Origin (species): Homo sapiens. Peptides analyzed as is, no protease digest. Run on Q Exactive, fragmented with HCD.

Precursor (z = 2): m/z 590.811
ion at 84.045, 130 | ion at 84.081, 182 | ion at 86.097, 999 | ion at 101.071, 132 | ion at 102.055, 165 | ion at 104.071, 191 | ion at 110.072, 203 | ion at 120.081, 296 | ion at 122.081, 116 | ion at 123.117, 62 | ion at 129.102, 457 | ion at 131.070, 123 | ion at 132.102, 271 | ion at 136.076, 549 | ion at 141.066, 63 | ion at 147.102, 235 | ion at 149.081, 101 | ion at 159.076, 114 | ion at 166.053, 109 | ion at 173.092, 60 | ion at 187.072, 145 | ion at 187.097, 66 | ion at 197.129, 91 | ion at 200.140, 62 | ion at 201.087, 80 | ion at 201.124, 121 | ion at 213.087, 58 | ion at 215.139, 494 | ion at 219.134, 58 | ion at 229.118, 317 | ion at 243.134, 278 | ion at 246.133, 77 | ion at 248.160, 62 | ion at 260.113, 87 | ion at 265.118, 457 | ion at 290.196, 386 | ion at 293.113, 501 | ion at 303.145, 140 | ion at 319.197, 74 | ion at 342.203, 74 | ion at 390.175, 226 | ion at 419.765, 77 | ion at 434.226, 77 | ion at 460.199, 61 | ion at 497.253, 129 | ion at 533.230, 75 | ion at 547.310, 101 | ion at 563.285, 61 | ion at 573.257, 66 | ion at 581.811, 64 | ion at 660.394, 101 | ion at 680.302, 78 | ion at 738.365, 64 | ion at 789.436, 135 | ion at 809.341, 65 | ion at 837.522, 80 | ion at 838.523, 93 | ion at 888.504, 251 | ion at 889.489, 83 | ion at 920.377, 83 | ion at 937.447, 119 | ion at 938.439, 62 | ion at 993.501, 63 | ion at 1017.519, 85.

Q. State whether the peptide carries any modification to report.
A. Modifications to report: none.

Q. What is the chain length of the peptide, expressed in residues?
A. Residue count: 10.

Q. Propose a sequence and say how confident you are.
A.
1. YEVEILDAKT	99%

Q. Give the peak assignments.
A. 84.05 = imm E-H2O, 84.08 = imm K-NH3, 86.10 = imm L/I, 102.06 = y1-H2O, 136.08 = imm Y, 248.16 = y2, 265.12 = a2, 293.11 = b2, 319.20 = y3, 342.20 = internal VEI, 434.23 = y4, 547.31 = y5, 660.39 = y6, 789.44 = y7, 888.50 = y8

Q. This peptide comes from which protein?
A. Very-long-chain enoyl-CoA reductase (TECR, Q9NZ01), residues 4 to 13.

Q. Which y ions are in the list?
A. y2, y3, y4, y5, y6, y7 and y8.